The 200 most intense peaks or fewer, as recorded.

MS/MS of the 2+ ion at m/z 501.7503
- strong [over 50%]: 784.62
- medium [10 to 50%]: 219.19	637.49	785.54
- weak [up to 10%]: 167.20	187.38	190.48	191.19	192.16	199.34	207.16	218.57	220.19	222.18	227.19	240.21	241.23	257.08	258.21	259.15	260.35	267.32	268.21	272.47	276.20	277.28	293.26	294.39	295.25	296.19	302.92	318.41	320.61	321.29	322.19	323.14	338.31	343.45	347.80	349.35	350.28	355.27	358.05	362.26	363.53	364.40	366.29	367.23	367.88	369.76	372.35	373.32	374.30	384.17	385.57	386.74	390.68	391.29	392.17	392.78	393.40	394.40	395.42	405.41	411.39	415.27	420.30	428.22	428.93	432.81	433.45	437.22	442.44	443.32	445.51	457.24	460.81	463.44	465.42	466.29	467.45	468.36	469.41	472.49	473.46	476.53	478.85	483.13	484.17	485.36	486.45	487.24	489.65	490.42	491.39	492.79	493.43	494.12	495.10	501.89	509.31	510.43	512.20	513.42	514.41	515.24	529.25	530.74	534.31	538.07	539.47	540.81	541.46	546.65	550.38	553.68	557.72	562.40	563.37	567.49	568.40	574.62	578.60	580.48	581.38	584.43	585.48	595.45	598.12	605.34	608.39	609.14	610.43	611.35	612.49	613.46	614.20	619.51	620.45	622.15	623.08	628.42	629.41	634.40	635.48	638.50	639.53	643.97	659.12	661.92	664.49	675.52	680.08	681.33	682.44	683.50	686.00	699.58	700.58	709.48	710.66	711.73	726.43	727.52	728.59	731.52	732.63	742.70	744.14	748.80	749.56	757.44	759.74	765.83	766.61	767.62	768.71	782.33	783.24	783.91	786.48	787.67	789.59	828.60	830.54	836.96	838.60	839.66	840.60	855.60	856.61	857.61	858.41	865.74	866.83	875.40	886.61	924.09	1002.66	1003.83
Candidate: FAFFVDEK (very high, 99%)
PTMs: none | Explained intensity: 86% | Bond coverage: 6 of 7 | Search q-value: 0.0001 | Residues the ladder does not order: E7-K8
Ion assignments: a2 at 191.19; b2 at 219.19; y2 at 276.20; b3 at 366.29; b3 M+1 at 367.23; y3 at 391.29; y3 M+1 at 392.17; y6(2+) at 392.78; a4 at 485.36; y4 at 490.42; y4 M+1 at 491.39; prec-18(2+) at 492.79; b5 at 612.49; b5 M+1 at 613.46; y5 at 637.49; y5 M+1 at 638.50; b6 at 727.52; b6 M+1 at 728.59; y6 at 784.62; y6 M+1 at 785.54; y7 at 855.60

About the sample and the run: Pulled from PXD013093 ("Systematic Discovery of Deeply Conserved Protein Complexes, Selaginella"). Organism of origin: Selaginella moellendorffii. Sample details: run type: fraction series; material: green tissue; extract: native protein extract, size exclusion chromatography; fraction: SEC fraction 26. For digestion, trypsin was used. Run on Orbitrap Fusion Lumos. Expect fragment mass errors of up to 0.5 m/z.